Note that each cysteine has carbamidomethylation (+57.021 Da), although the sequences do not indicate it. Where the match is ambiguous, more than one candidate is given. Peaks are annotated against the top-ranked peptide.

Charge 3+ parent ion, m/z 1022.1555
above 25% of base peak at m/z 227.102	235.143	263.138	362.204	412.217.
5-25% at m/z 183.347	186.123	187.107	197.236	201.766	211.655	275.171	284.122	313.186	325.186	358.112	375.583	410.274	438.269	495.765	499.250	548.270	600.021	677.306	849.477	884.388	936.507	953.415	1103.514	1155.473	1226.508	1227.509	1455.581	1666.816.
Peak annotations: 186.123 GK internal, 187.107 VS internal, 227.102 PE internal, 235.143 a_2, 263.138 b_2, 275.171 y_2, 284.122 PEG internal, 313.186 PSK internal, 325.186 PLGG internal, 362.204 b_3, 412.217 PEGK internal, 438.269 PLGGL internal, 548.270 y_5, 677.306 y_6, 884.388 y_16++, 953.415 y_8, 1155.473 y_10, 1226.508 y_11, 1227.509 y_11 M+1, 1455.581 y_13
Hits:
- YVVSPEGKPLGGLPSKNDASDFEEGESQK [highly likely]
PTMs: none
Elemental formula: C133H206N34O49
Monoisotopic mass: 3063.4673 Da
Matched intensity: 75%
Protein match: Amino acid/peptide transporter (Fjoh_1420, A5FK23)
Protein's organism: Flavobacterium johnsoniae
Precursor neutral mass: 3063.445 Da
Residues the ladder does not order: Y1-V2, S4-L13, P14-K16, N17-D18, S20-D21, F22-E23, G25-S27, Q28-K29

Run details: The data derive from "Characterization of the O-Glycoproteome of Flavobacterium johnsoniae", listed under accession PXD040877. Organism(s): Flavobacterium johnsoniae UW101. Experimental condition: strain: UW101; material: soluble fraction; extract: SDS-PAGE gel bands, trypsin digest. Digestion: trypsin. The instrument was Orbitrap Fusion Lumos.